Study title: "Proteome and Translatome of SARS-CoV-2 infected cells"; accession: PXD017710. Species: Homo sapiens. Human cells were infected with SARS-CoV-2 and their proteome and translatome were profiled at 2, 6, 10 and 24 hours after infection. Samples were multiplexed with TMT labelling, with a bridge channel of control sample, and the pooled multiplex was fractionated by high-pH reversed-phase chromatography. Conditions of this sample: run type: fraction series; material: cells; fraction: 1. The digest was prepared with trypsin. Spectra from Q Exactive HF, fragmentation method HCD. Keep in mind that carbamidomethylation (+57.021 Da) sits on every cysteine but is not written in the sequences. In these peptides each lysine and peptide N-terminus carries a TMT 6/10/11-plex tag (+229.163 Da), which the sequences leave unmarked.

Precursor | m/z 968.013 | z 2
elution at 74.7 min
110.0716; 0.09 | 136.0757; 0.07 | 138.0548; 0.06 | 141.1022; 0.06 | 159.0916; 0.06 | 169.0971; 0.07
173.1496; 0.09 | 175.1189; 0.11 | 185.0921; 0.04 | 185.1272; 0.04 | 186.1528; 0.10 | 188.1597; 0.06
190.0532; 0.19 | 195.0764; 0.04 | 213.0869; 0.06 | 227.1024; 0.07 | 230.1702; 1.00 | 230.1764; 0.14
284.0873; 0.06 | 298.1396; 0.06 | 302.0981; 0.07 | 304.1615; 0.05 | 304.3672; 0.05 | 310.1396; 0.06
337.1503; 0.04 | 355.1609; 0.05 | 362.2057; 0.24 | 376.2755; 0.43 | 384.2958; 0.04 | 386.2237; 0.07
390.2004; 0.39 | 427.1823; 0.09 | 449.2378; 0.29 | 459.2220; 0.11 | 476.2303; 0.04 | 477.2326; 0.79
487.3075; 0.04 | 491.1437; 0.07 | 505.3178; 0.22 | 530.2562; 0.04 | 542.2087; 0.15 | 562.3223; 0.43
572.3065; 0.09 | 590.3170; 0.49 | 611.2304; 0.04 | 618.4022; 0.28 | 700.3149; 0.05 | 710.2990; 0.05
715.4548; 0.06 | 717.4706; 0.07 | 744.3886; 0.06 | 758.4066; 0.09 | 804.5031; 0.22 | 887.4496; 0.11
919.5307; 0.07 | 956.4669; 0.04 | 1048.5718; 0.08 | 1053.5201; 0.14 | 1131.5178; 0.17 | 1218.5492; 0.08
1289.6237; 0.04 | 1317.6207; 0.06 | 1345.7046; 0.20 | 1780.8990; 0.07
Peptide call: CSLPAEEDSVLEK 0.99
Formula: C77[13C]8H141N17[15N]2O29S | Share of listed intensity explained: 73% | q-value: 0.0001 | Protein match: Microtubule-associated protein 4 (MAP4, P27816) | Position in protein: 635-647 | Species: Homo sapiens | Precursor neutral mass: 1934.011 Da
Annotation:
internal PA-CO	141.10
internal PA	169.10
intact tag	230.17
internal PAE	298.14
a1	362.21
y1	376.28
b1	390.20
internal PAEE	427.18
a2	449.24
b2-H2O	459.22
b2	477.23
y2-H2O	487.31
y2	505.32
internal PAEED	542.21
a3	562.32
b3-H2O	572.31
b3	590.32
y3	618.40
y4	717.47
b5	758.41
y5	804.50
b6	887.45
y6	919.53
y7	1048.57
b8	1131.52
b9	1218.55
a10	1289.62
b10	1317.62
y10	1345.70